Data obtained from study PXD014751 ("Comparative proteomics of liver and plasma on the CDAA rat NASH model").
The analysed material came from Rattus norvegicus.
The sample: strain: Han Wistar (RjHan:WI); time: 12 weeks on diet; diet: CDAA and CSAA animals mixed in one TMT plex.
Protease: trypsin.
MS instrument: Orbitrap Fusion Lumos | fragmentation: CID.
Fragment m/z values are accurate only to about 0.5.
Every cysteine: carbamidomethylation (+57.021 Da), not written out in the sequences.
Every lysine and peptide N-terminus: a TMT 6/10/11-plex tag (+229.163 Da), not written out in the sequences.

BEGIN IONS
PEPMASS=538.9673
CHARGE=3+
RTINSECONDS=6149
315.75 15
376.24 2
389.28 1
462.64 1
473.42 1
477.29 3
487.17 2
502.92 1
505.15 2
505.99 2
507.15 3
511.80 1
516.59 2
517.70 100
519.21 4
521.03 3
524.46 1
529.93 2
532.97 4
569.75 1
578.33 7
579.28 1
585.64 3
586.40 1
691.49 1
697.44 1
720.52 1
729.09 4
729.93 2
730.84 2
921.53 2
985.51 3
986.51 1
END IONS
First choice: REDM[Oxidation]FITTK (secure)
Formula: C65[13C]8H121N15[15N]2O21S; Calculated mass: 1613.8853 Da; Precursor error: -3.2 ppm; Explained intensity: 21%; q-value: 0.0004; Order not shown by the fragments: R1-D3, M4-I6, T8-K9
Peaks accounted for: y2 at 477.29, y3 at 578.33, y6 at 985.51, b3++ at 315.75, b6++ at 519.21, precursor-H2O+++ at 532.97, y3 isotope at 579.28, y6 isotope at 986.51